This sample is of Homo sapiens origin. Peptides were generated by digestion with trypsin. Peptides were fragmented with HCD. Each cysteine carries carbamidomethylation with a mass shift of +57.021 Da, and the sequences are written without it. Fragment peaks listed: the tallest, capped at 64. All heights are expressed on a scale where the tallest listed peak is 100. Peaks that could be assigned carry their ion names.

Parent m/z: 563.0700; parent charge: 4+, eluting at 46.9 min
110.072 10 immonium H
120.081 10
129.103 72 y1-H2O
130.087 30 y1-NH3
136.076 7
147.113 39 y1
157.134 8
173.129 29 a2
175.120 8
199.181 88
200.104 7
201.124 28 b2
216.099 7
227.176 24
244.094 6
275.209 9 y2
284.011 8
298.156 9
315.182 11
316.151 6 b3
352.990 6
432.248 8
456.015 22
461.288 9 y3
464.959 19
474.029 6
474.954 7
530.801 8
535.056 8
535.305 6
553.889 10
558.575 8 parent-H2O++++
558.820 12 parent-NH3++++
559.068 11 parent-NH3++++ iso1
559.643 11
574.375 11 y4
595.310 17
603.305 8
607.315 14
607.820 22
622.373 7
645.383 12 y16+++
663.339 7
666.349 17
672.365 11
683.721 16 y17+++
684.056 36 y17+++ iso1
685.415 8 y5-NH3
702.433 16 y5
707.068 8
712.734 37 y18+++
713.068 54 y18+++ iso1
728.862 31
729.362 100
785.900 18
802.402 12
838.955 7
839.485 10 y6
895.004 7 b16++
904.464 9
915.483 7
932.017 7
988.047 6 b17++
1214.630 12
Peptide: ISDAKLRAWAGQLHQLWKK
Estimated confidence: high, 90%
PTMs: none
Chemical formula: C104H165N31O25
Monoisotopic mass: 2248.2593 Da
Precursor mass error: -3.7 ppm
Matched intensity: 43%
Protein: Trehalase (TREH, O43280)
Position in protein: 119-137
Precursor neutral mass: 2248.251 Da